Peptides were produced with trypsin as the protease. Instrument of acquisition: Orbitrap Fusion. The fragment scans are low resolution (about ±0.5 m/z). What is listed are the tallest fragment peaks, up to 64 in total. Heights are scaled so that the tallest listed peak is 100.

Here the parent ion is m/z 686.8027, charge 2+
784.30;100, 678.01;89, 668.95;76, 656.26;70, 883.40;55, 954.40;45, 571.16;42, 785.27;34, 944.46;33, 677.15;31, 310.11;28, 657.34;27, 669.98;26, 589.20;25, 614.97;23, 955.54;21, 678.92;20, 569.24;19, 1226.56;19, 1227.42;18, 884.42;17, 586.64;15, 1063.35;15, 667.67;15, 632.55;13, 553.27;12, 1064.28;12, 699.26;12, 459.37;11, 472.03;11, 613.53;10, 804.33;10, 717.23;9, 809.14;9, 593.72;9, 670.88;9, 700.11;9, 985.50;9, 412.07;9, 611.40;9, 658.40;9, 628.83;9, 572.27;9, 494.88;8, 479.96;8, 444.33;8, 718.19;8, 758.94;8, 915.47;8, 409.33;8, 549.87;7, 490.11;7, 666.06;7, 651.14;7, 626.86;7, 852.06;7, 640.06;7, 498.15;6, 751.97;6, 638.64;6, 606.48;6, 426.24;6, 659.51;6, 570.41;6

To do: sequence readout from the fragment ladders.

For the precursor at m/z 686.8027 in charge state 2+, the neutral mass is 1371.591 Da.

y series | from C-terminus | start H2O + H+ (19.018):
y2 310.11: +291.09 = a gap consistent with C(+57.02) + M, or K/Q + Y
y3 409.33: +99.22 = V
y4 569.24: +159.91 = C(+57.02)
y5 656.26: +87.02 = S
y6 784.30: +128.04 = K/Q
y7 883.40: +99.10 = V
y8 954.40: +71.00 = A
Interval from the last y ion to the full peptide (MH+): 418.20 = a gap, left open

The b-ion series, read from the N-terminus, with a start of 1.007 (one proton):
b 490.11: +489.10 = a gap, left open
b 589.20: +99.09 = V
b 717.23: +128.03 = K/Q
b 804.33: +87.10 = S
b 1063.35: +259.02 = a gap consistent with C(+57.02) + V, or K/Q + M
b 1226.56: +163.21 = Y
The gap from the last b ion to the whole peptide (MH+, less water) is 128.03, which corresponds to K/Q

So far the sequence reads [418.20]AV(K/Q)SC[Carbamidomethyl]VY(K/Q), with masses in place of the unread parts.

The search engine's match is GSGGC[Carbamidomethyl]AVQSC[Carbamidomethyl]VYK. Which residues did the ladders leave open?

GSGGC[Carbamidomethyl] accounts for the 418.20 gap (calc. 418.127).
Peptide mass: 1371.591 Da (calculated).

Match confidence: 99%
Marked peaks: 310.11 y2 | 409.33 y3 | 569.24 y4 | 656.26 y5 | 784.30 y6 | 883.40 y7 | 954.40 y8 | 614.97 y11^2 | 490.11 b6 | 589.20 b7 | 717.23 b8 | 804.33 b9 | 1063.35 b11 | 1226.56 b12 | 472.03 b6-H2O | 571.16 b7-H2O | 699.26 b8-H2O | 678.01 p-H2O^2 | 570.41 y4+i | 572.27 b7-H2O+i | 657.34 y5+i | 785.27 y6+i | 884.42 y7+i | 955.54 y8+i | 1064.28 b11+i | 1227.42 b12+i